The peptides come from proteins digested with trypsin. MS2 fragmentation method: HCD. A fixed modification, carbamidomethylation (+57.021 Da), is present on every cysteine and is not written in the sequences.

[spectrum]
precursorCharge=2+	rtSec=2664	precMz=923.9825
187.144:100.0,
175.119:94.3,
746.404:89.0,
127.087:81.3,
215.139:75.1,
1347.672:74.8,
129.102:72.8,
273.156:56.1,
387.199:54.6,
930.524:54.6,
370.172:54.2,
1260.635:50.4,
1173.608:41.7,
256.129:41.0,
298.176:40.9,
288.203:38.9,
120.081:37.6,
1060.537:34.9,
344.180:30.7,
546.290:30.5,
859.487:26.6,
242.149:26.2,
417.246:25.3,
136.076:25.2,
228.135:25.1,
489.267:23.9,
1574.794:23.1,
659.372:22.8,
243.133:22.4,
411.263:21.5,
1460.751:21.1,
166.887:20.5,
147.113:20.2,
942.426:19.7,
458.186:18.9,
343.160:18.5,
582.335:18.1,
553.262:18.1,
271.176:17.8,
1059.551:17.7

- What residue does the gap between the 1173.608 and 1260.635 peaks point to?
  They sit 87.027 apart, and that matches serine (S) (residue mass 87.032).

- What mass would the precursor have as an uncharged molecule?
  Neutral mass: 1845.950 Da; formula: (m/z − 1.00728) × 2.

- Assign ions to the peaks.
  y1 175.12
int(LE-CO) 215.14
int(NL) 228.14
int(LE) 243.13
b2-NH3 256.13
y2-NH3 271.18
b2 273.16
y2 288.20
b3-NH3 370.17
b3 387.20
y3 417.25
y4 546.29
y5 659.37
y6 746.40
y7 859.49
y8 930.52
y10 1173.61
y11 1260.64
y12 1347.67
y13 1460.75
y14 1574.79

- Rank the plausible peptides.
  1. [+43.0058]-TKNLSSNEAISLEEIR	99%

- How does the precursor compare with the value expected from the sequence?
  The deviation from the calculated m/z of 923.9789 is +3.9 ppm.